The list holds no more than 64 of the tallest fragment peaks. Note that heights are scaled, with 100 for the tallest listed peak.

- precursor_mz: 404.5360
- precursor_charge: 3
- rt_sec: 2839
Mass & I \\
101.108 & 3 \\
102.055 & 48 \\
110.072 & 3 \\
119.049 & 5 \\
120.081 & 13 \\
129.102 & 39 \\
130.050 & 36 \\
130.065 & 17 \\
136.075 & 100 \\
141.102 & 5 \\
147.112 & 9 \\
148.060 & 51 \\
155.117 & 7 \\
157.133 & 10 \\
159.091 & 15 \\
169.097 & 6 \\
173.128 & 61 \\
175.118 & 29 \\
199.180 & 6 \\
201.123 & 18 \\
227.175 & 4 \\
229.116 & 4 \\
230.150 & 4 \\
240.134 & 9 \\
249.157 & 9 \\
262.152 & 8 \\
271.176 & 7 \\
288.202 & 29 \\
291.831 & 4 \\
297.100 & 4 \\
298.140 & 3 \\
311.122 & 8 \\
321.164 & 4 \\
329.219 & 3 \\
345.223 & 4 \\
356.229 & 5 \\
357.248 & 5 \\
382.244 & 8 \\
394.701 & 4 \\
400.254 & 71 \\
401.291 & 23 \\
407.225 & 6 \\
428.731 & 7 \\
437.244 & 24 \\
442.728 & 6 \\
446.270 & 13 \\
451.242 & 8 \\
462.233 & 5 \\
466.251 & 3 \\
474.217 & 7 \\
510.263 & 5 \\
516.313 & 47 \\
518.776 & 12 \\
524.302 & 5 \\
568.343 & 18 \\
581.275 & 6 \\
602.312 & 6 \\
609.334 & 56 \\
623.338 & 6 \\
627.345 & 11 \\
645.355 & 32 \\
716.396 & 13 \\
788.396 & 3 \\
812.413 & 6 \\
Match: KETDKWLYE
Chance of being right: 0.99
Mods: none | Formula: C56H82N12O18 | Error: -0.7 ppm | Matched intensity: 31% | Bonds covered: 5 of 8 | Stretches of unproven order: K1-D4
Assignments: 136.075: imm. Y, 148.060: y(1), 102.055: imm. E, 130.050: y(1)-H2O, 159.091: imm. W, 240.134: b(2)-H2O, 311.122: y(2), 451.242: b(7)^2, 474.217: b(4), 442.728: b(7)-NH3^2, 602.312: b(5), 394.701: b(6)^2, 230.150: a(2), 788.396: b(6), 101.108: a(1)
Likely co-fragmented peptide: KTVAPAEDILR, charge 3, m/z 404.90; its peaks: 175.118: y(1), 288.202: y(2), 329.219: b(3), 400.254: b(4), 516.313: y(4), 568.343: b(6), 645.355: y(5), 716.396: y(6), 812.413: b(8)

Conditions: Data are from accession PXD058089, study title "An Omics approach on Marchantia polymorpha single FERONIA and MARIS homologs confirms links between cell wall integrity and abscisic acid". Organism(s): Marchantia polymorpha. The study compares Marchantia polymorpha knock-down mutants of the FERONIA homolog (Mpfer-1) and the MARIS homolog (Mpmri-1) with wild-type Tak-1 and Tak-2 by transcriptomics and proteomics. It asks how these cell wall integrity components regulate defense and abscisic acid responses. Sample details: run type: fraction series; material: thallus with rhizoids; pooled conditions: Tak-1, Tak-2, Mpfer-1, Mpmri-1; extract: strong cation exchange fractionation; fraction: SCX fraction 8. Proteins were digested with trypsin. Instrument and fragmentation method: Q Exactive Plus, HCD.